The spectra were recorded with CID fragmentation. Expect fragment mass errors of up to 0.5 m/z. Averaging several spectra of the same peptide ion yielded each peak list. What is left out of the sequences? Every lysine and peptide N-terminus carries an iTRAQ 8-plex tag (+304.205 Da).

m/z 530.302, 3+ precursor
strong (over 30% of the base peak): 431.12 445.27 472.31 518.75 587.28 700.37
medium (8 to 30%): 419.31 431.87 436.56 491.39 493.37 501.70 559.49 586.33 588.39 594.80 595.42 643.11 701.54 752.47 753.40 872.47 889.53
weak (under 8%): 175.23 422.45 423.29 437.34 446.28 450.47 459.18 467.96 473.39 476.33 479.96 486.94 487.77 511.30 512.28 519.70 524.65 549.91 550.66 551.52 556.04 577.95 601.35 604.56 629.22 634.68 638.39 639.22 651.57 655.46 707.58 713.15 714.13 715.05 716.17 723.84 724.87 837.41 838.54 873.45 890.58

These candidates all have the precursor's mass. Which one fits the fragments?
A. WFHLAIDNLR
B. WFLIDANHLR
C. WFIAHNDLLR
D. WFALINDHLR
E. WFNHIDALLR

Answer E: WFNHIDALLR.

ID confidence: 0.99
Assignments: 587.28 -> y5, 445.27 -> b4++, 700.37 -> y6, 472.31 -> y4, 588.39 -> y5 isotope, 559.49 -> b6++, 501.70 -> b5++, 872.47 -> b4-NH3, 419.31 -> y7++, 752.47 -> b3, 491.39 -> b1, 594.80 -> b7++, 701.54 -> y6 isotope, 889.53 -> b4, 753.40 -> b3 isotope, 638.39 -> b2, 473.39 -> y4 isotope, 476.33 -> y8++, 873.45 -> b4-NH3 isotope, 549.91 -> y9++, 890.58 -> b4 isotope, 837.41 -> y7, 175.23 -> y1, 651.57 -> b8++, 639.22 -> b2 isotope